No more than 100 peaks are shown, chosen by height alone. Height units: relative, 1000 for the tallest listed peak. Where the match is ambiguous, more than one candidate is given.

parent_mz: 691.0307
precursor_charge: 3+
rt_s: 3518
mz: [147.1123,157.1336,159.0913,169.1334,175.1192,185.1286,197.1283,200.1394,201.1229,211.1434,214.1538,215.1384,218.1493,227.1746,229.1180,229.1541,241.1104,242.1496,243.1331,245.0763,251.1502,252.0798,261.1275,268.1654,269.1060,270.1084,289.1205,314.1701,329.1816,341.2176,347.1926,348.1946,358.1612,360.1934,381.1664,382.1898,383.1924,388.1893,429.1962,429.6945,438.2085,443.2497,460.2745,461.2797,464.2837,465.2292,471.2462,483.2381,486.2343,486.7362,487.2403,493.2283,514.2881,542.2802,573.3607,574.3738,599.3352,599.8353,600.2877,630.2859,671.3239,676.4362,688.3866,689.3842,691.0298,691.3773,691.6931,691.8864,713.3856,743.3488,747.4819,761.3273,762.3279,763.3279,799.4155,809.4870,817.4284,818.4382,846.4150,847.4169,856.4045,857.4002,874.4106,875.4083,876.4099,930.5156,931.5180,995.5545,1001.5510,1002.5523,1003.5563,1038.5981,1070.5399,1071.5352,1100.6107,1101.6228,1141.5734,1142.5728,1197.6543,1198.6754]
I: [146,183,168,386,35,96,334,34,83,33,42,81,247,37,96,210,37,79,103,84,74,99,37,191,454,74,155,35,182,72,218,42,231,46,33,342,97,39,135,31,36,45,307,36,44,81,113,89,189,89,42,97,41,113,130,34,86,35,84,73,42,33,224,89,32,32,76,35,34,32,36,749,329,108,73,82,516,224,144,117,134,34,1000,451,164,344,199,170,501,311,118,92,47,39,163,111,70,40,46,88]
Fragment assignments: y1 at 147.1123 | int AI-28 at 157.1336 | int PV-28 at 169.1334 | int AI at 185.1286 | int PV at 197.1283 | y2-18 at 200.1394 | y2-17 at 201.1229 | int LP at 211.1434 | int IT at 215.1384 | y2 at 218.1493 | int IL at 227.1746 | int DL at 229.1180 | a2 at 241.1104 | int IE at 243.1331 | int ED at 245.0763 | int HI at 251.1502 | int PVA at 268.1654 | b2 at 269.1060 | b2 13C at 270.1084 | int AIE at 314.1701 | y3-18 at 329.1816 | y3 at 347.1926 | y3 13C at 348.1946 | int IED at 358.1612 | b6^2+ at 381.1664 | b3 at 382.1898 | b3 13C at 383.1924 | int AIED at 429.1962 | y4-17 at 443.2497 | y4 at 460.2745 | y4 13C at 461.2797 | b4-18 at 465.2292 | int IEDI at 471.2462 | b4 at 483.2381 | b8^2+ at 486.2343 | b8^2+ 13C at 486.7362 | b8^2+ 13C2 at 487.2403 | int ITYD at 493.2283 | y5 at 573.3607 | y11^2+ at 599.3352 | y11^2+ 13C at 599.8353 | y6 at 688.3866 | y6 13C at 689.3842 | p^3+ at 691.0298 | y13^2+ at 713.3856 | b6 at 761.3273 | b6 13C at 762.3279 | b6 13C2 at 763.3279 | y7-18 at 799.4155 | y7 at 817.4284 | y7 13C at 818.4382 | a7 at 846.4150 | a7 13C at 847.4169 | b7-18 at 856.4045 | b7-18 13C at 857.4002 | b7 at 874.4106 | b7 13C at 875.4083 | b7 13C2 at 876.4099 | y8 at 930.5156 | y8 13C at 931.5180 | y9 at 1001.5510 | y9 13C at 1002.5523 | y9 13C2 at 1003.5563 | b9 at 1070.5399 | b9 13C at 1071.5352 | y10 at 1100.6107 | y10 13C at 1101.6228 | b10 at 1141.5734 | b10 13C at 1142.5728 | y11 at 1197.6543
Top candidate: MHITYDLPVAIEDILEAK (confidence 0.99)
Molecular formula: C94H151N21O29S
Bonds covered: 16 of 17
Neutral mass: 2070.070 Da

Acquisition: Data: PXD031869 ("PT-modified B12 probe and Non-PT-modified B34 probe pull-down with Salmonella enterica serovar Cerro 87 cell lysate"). Biological source: Salmonella enterica subsp. enterica serovar Cerro. Pull-down of proteins from Salmonella enterica serovar Cerro 87 lysate using biotinylated DNA probes with or without phosphorothioate (PT) modification. The design compares proteins bound to the PT-modified probe (B12) with those bound to the non-PT probe (B34), which has the same sequence. Experimental condition: strain: Cerro 87; material: cell lysate pull-down; medium: LB; treatment: PT-modified DNA probe B12 pull-down. Digest: trypsin. Analysis was carried out on Q Exactive.